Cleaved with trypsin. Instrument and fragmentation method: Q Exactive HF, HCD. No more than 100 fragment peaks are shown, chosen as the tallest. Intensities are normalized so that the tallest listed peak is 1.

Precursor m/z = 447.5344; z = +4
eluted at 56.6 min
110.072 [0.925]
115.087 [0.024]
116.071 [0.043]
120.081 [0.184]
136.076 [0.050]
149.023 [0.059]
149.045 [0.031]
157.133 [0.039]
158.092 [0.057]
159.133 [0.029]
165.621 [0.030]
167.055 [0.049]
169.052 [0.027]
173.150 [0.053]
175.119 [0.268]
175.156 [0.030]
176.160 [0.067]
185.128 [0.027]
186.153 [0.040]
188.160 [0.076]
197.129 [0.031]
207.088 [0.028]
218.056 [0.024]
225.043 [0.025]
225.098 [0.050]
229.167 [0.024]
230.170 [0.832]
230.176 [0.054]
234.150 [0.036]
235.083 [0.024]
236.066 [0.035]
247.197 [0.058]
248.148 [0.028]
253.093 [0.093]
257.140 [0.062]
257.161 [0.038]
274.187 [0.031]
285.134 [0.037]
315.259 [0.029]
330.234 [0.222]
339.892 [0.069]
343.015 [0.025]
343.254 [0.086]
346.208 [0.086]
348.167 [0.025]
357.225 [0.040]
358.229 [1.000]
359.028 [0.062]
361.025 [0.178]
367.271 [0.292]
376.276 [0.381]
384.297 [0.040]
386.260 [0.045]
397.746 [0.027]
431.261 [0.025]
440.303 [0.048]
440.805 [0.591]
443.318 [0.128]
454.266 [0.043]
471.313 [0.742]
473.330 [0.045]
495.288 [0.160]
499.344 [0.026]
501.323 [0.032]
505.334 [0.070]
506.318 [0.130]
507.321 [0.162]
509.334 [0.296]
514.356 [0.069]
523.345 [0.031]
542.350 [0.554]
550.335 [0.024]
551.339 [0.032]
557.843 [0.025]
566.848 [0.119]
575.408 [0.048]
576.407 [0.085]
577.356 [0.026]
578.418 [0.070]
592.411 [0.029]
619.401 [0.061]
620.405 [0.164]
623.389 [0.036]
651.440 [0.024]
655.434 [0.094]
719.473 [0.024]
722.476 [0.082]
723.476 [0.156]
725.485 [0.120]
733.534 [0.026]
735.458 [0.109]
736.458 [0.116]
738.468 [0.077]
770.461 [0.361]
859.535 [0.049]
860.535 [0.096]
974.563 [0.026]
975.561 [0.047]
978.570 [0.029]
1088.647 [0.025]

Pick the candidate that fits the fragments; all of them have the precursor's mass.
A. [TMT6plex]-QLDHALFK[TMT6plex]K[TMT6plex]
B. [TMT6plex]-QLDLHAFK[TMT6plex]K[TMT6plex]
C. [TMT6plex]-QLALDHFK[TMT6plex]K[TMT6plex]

Selected: C, [TMT6plex]-QLALDHFK[TMT6plex]K[TMT6plex]. Ion types: b and y; matched: 7 for A, 7 for B and 14 for C.

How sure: 99%
Ion assignments: [(110.072, "Imm-H"), (120.081, "Imm-F"), (157.133, "internal LA-CO"), (185.128, "internal LA"), (225.098, "internal DH-CO"), (230.170, "intact tag"), (253.093, "internal DH"), (257.140, "internal HF-CO"), (285.134, "internal HF"), (330.234, "a1"), (339.892, "y4(3+)"), (358.229, "b1"), (367.271, "y2(2+)"), (376.276, "y1"), (440.805, "y3(2+)"), (443.318, "a2"), (454.266, "b6(2+)"), (471.313, "b2"), (505.334, "internal FK[TMT6plex]"), (509.334, "y4(2+)"), (514.356, "a3"), (542.350, "b3"), (557.843, "y5-H2O(2+)"), (566.848, "y5(2+)"), (623.389, "y6(2+)"), (655.434, "b4"), (733.534, "y2"), (770.461, "b5")]